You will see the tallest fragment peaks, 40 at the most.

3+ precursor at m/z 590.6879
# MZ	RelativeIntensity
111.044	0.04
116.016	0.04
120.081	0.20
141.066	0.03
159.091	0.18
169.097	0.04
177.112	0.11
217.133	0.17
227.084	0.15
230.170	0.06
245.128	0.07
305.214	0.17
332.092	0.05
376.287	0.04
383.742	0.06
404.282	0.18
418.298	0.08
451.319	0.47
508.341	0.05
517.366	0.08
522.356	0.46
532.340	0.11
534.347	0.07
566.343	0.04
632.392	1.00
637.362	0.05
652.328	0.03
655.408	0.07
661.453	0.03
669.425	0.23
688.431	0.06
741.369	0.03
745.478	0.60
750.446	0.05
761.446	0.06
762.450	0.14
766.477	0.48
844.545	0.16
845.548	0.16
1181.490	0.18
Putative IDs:
* [TMTpro]-VIDLVC[Carbamidomethyl]PFAK[TMTpro], confident
Modified residues: a TMTpro tag on the N-terminus, carbamidomethylation on C6 and a TMTpro tag on K10
Formula: C70[13C]14H138N14[15N]4O20S
Calculated mass: 1769.0407 Da
Precursor error: +0.7 ppm
Explained intensity: 72%
Cleavages seen: 9 of 9
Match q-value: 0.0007
Residues whose order the peaks leave open: none
Assigned peaks: 451.32 = y1 | 522.36 = y2 | 669.43 = y3 | 766.48 = y4 | 383.74 = y4++ | 404.28 = b1 | 517.37 = b2 | 632.39 = b3 | 745.48 = b4 | 844.55 = b5 | 376.29 = a1 | 217.13 = internal-PF-CO | 245.13 = internal-PF | 120.08 = imm F | 305.21 = cleaved tag | 845.55 = b5 isotope

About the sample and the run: The sample was digested using trypsin. The peptides were measured on Orbitrap Exploris 480. Fragment m/z values are singly charged equivalents where a charge could be assigned, and as recorded otherwise.